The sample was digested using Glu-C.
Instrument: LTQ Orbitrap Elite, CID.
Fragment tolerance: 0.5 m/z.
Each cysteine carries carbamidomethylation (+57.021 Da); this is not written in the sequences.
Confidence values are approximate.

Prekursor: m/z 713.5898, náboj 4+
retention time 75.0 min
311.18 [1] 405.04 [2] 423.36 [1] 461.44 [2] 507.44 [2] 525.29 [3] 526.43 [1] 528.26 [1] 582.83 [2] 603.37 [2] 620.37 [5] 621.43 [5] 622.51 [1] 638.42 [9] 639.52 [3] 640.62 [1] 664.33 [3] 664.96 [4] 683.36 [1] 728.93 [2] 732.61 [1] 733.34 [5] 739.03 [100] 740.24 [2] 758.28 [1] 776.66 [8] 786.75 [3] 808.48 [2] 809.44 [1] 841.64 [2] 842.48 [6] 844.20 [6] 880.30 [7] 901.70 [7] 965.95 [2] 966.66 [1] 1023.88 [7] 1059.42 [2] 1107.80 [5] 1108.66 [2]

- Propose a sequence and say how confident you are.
  ITNPVIPADEDDDEYQDLPAAKRHE
P(correct): 0.99
Alternative assignments: none

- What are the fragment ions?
  525.29: b5+ | 526.43: b5+ isotope | 620.37: b6-H2O+ | 638.42: b6+ | 639.52: b6+ isotope | 664.33: y11++ | 728.93: y12++ | 739.03: y19+++ | 776.66: y20+++ | 786.75: y13++ | 901.70: y15++ | 1107.80: y19++

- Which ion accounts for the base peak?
  The ion at m/z 739.03 is y19+++, corresponding to the last 19 residues (PADEDDDEYQDLPAAKRHE), charge 3+.

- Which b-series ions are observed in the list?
  b5 and b6.

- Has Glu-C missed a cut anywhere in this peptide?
  The chain stayed uncut after E10 and E14, which makes 2.